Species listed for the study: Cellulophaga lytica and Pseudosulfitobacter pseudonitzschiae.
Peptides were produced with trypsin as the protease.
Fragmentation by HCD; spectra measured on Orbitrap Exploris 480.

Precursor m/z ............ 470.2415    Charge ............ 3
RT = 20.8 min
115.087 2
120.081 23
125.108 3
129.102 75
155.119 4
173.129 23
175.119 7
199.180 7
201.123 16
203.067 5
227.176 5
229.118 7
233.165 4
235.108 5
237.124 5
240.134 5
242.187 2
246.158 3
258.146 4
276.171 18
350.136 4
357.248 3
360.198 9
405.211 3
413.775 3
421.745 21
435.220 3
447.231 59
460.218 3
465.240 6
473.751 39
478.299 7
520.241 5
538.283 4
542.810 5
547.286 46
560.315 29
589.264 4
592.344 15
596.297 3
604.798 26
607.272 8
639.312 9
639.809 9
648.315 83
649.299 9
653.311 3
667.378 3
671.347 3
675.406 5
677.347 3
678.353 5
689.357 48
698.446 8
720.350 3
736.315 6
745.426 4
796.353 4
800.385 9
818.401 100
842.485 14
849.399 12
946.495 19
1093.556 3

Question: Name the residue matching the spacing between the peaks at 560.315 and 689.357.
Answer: The residue mass of glutamate (E) is 129.043, which matches the gap of 129.042.

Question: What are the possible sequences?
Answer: LSDFKEEISNAR - 0.99

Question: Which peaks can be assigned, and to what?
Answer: 175.119 [y1], 246.158 [y2], 360.198 [y3], 447.231 [y4], 560.315 [y5], 689.357 [y6], 818.401 [y7], 946.495 [y8], 473.751 [y8++], 1093.556 [y9], 547.286 [y9++], 604.798 [y10++], 648.315 [y11++], 201.123 [b2], 720.350 [b6], 849.399 [b7], 671.347 [y6-H2O], 800.385 [y7-H2O], 465.240 [y8-NH3++], 538.283 [y9-H2O++], 639.312 [y11-H2O++], 173.129 [a2], 203.067 [int. SD], 240.134 [int. KE-H2O], 258.146 [int. KE], 276.171 [int. FK], 350.136 [int. SDF], 405.211 [int. FKE], 520.241 [int. DFKE], 120.081 [Imm-F], 639.809 [y11-H2O++ isotope]